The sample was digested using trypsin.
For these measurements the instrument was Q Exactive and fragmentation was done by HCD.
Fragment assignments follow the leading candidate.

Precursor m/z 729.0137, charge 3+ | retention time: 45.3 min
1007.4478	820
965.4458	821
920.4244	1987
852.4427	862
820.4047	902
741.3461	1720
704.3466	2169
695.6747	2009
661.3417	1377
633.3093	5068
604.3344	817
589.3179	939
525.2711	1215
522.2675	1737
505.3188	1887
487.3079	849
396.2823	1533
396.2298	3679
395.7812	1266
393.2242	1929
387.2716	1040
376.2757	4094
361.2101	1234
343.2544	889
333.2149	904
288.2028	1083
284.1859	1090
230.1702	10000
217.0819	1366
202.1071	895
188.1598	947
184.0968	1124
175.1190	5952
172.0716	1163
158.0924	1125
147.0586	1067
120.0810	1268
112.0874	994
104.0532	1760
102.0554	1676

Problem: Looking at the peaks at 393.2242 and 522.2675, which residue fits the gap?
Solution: They sit 129.0433 apart, and that matches glutamate (E) (residue mass 129.0426).

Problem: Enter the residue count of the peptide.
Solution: 15 residues.

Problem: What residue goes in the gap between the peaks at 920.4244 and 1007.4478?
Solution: Observed difference: 87.0234. Matching residue: serine (S). Residue mass: 87.0320.

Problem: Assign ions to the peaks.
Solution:
175.1190  y(1) +R
393.2242  y(3) +AF
522.2675  y(4) +E
396.2298  y(6)²⁺ +IR
525.2711  y(8)²⁺ +EE
633.3093  y(10)²⁺ +SE
741.3461  y(12)²⁺ +TD
361.2101  b(1) +[+229.1629]-M
589.3179  b(2) +K[+100.0160]
704.3466  b(3) +D
920.4244  b(5) +TD
1007.4478  b(6) +S
158.0924  y(1)-NH3
661.3417  y(5)-NH3
333.2149  a(1)
217.0819  internal DT
102.0554  imm E
104.0532  imm M
112.0874  imm R-NH3
120.0810  imm F
230.1702  whole tag

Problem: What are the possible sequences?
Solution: [+229.1629]-MK[+100.0160]DTDSEEEIREAFR 90%

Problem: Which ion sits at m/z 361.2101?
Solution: At m/z 361.2101: b(1), corresponding to the first residue (M), charge 1+.

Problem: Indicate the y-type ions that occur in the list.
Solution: y1, y3, y4, y6, y8, y10 and y12.